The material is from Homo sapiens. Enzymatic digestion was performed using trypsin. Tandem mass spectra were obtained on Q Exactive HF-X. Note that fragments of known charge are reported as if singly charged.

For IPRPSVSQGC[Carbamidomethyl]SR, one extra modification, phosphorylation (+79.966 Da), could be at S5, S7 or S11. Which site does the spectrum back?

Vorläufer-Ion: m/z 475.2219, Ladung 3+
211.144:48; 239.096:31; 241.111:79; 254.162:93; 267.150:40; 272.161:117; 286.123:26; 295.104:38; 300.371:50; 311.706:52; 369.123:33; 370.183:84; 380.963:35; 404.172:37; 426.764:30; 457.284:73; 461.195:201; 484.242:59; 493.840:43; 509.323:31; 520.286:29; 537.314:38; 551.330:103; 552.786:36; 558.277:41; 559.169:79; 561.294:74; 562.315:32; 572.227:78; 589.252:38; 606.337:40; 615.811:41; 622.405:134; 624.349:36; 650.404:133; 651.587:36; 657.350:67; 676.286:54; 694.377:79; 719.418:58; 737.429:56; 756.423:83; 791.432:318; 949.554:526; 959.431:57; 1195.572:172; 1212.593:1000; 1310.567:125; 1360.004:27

Site assignment: S11 (IPRPSVSQGC[Carbamidomethyl]S[Phospho]R). What is seen for y4 at 559.169 and b7 at 737.429 fits S11 and does not fit S7. b5 at 551.330, y4 at 559.169 and b6 at 650.404 can be explained by S11 but not by S5.

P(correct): 99%
Fragment assignments: 211.144 [b2], 254.162 [int PR], 404.172 [y3-H3PO4], 461.195 [y4-H3PO4], 537.314 [int PRPSV], 551.330 [b5], 558.277 [y10-H3PO4^2], 559.169 [y4], 589.252 [y5-H3PO4], 622.405 [a6], 624.349 [int PRPSVS], 650.404 [b6], 676.286 [y6-H3PO4], 719.418 [b7-H2O], 737.429 [b7], 959.431 [y9-H3PO4], 1212.593 [y11-H3PO4], 1310.567 [y11]